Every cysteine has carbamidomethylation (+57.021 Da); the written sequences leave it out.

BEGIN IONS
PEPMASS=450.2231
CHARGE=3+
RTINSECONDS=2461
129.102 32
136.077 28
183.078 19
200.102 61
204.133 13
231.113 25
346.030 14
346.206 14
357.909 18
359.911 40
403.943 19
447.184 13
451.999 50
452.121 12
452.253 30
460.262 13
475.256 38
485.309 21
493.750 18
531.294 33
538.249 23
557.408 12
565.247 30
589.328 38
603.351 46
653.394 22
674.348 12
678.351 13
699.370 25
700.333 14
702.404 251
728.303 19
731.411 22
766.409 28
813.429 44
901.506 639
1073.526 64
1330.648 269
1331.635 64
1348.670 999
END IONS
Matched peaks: 204.133 y2 +GK | 346.206 y4 +AA | 475.256 y5 +E | 603.351 y6 +K | 766.409 y7 +Y | 493.750 y9(2+) +GY | 1073.526 y10 +S | 129.102 y1-H2O | 565.247 b5-H2O | 728.303 b6-H2O | 136.077 Y immonium
Top hit: QFSGYYKEAAGK
Posterior probability: 90%
Modifications: none; Elemental formula: C62H89N15O19; Calculated mass: 1347.6459 Da; Cleavages seen: 7 of 11; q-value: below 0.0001; Protein match: Small ribosomal subunit protein uS4 (rpsD, C3K2V2); Location: 71-82

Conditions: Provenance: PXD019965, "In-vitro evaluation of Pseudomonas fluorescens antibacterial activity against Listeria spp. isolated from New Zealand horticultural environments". This one is from Pseudomonas fluorescens. Recorded for this sample: material: cells; medium: BHI broth; time: 24 h growth; extract: whole-cell lysate, tryptic digest. The digesting enzyme was trypsin. Spectrometer: TripleTOF 6600.